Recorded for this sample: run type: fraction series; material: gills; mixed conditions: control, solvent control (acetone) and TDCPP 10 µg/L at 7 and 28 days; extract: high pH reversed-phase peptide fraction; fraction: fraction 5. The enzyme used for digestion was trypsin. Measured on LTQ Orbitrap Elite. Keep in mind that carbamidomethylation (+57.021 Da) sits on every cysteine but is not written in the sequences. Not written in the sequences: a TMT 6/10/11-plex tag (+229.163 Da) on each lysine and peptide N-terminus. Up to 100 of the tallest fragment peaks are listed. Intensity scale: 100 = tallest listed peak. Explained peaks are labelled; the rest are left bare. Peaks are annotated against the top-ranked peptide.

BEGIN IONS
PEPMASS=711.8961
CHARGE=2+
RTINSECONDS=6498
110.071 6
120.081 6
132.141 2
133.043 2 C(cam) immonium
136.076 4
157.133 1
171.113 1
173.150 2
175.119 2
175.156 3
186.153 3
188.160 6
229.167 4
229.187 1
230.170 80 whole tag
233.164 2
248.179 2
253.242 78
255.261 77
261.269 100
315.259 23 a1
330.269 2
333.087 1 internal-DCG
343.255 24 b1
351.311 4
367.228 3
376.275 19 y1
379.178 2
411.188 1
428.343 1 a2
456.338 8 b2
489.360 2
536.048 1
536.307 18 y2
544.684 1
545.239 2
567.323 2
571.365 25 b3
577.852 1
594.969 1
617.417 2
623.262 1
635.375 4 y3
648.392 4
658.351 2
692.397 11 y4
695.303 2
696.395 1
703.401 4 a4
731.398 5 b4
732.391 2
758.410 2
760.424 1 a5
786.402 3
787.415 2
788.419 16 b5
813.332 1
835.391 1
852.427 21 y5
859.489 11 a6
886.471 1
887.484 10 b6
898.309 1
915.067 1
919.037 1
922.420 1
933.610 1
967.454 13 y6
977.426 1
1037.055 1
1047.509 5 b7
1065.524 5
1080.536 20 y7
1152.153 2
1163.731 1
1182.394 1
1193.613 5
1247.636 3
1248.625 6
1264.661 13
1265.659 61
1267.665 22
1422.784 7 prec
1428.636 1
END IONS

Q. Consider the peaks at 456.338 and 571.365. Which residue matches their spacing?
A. gap=115.027; residue=aspartate (D); residue mass=115.027

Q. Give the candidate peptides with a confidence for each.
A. ILDCGVCK
Assignment confidence: very high
Not ruled out: none

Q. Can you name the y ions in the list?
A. y1, y2, y3, y4, y5, y6 and y7.